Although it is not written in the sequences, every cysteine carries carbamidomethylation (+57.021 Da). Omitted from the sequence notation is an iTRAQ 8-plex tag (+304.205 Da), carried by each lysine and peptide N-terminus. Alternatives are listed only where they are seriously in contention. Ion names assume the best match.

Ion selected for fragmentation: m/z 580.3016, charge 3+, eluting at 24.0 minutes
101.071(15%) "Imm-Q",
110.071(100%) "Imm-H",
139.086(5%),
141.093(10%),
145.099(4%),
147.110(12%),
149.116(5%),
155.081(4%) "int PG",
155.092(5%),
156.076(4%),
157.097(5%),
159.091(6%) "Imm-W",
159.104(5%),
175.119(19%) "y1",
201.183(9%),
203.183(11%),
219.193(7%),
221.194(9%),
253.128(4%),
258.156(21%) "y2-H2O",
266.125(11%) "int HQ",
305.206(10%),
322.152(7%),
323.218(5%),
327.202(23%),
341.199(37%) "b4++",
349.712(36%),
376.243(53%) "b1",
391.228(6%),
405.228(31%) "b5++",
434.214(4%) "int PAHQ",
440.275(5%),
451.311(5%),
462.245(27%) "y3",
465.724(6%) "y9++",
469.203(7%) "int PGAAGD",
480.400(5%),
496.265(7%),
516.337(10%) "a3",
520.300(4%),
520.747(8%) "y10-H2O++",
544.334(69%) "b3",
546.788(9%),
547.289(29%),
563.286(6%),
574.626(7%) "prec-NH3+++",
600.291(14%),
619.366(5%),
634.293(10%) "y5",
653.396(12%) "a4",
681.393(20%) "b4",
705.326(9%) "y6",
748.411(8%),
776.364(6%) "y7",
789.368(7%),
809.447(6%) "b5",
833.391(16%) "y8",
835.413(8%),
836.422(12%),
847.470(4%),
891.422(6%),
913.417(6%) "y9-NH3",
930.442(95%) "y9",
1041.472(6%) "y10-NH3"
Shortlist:
1. APAHQPGAAGDWTR - 99%
PTMs: only the fixed ones; Calculated monoisotopic mass: 1737.8854 Da; Precursor error: -1.4 ppm; Share of listed intensity explained: 66%; Bond coverage: 10 of 13; Measured neutral mass: 1737.883 Da; Peptide ends: one end was not made by the enzyme

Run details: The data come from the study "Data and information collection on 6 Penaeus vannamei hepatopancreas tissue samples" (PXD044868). Origin (species): Penaeus vannamei. Experimental condition: material: hepatopancreas; treatment: white spot syndrome virus infection; time: 12 h post infection. Digestion was done with trypsin. MS used: Q Exactive HF.